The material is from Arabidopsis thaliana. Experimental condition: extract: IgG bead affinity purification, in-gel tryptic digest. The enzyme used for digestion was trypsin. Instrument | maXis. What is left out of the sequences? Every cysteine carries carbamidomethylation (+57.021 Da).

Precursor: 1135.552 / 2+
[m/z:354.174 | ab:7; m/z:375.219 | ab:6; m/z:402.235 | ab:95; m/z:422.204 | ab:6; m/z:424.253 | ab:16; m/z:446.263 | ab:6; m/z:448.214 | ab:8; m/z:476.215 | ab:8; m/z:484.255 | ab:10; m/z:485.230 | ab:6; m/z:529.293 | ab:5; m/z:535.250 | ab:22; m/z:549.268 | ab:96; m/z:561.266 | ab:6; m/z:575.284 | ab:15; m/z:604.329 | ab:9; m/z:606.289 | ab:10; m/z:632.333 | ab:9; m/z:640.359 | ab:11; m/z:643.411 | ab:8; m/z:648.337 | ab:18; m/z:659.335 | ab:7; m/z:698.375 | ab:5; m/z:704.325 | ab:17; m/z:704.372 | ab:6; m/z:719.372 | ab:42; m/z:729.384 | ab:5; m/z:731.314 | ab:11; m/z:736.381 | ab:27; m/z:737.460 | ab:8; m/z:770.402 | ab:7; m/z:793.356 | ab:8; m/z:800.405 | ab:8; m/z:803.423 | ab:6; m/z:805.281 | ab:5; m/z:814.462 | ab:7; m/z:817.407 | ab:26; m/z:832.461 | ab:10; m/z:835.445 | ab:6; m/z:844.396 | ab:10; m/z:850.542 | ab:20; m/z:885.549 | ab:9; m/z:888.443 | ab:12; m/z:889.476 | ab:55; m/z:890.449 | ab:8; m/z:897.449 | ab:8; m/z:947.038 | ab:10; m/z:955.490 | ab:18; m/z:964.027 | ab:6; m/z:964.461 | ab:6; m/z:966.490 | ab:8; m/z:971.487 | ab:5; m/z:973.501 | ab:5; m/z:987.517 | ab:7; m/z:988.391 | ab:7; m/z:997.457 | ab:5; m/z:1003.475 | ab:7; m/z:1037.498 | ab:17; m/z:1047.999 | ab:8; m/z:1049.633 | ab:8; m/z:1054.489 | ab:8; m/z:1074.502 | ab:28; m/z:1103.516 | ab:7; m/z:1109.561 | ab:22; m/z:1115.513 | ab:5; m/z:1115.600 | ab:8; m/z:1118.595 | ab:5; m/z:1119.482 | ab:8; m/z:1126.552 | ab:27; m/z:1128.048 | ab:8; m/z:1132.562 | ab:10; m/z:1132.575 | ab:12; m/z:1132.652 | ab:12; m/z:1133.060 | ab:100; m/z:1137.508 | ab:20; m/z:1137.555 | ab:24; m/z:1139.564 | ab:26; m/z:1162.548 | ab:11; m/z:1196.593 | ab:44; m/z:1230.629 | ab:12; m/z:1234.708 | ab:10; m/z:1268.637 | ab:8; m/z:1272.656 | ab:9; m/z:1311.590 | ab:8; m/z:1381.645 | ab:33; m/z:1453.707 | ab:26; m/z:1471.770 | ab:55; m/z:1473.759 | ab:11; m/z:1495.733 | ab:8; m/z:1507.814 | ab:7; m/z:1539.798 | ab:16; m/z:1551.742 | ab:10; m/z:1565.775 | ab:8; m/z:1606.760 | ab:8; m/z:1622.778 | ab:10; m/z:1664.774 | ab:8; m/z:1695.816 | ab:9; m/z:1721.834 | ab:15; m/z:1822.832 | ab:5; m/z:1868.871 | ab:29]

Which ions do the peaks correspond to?
402.235: y4
549.268: y5 +M(ox)
648.337: y6 +V
719.372: y7 +A
832.461: y8 +L
889.476: y9 +G
1109.561: y11 +GY
1196.593: y12 +S
1453.707: y15 +ADA
1695.816: y17 +EL
971.487: y19^2+ +FV
476.215: b5
575.284: b6 +V
704.325: b7 +E
817.407: b8 +L
888.443: b9 +A
1003.475: b10 +D
1074.502: b11 +A
1381.645: b14 +SGY
1551.742: b16 +GL
1622.778: b17 +A
1721.834: b18 +V
1868.871: b19 +M(ox)
814.462: y8-H2O
1126.552: precursor-H2O^2+

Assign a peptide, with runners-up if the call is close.
AADAFVELADASGYGLAVM(ox)PSAK - 99%

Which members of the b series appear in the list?
b5, b6, b7, b8, b9, b10, b11, b14, b16, b17, b18 and b19.

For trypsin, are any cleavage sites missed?
None were missed.